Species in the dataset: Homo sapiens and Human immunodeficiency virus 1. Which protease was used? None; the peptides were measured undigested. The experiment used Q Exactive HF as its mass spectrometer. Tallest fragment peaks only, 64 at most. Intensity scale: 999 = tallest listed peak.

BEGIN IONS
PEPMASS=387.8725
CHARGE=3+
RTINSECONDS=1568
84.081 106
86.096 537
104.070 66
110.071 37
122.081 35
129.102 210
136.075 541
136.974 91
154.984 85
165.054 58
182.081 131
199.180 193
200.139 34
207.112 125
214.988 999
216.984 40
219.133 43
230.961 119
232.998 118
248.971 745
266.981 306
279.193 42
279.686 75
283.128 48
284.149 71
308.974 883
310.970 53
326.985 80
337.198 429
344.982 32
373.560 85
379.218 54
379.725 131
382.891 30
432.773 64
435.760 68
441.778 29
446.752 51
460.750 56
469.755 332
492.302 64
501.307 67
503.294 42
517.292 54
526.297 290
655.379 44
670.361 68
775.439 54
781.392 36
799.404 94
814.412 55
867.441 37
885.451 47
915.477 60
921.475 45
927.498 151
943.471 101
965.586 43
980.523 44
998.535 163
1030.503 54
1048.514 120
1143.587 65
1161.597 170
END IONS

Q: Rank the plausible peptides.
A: YAKEASRHSL [secure, 99%]

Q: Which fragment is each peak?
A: 84.08 K-NH3 immonium; 86.10 L/I immonium; 110.07 H immonium; 136.08 Y immonium; 207.11 a2; 219.13 y2; 670.36 y6; 781.39 y7-H2O; 799.40 y7; 915.48 a8; 927.50 y8; 943.47 b8; 980.52 y9-H2O; 998.54 y9; 1030.50 b9; 1161.60 parent

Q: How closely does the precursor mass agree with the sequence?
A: m/z calculated: 387.8719. Resulting error: +1.6 ppm.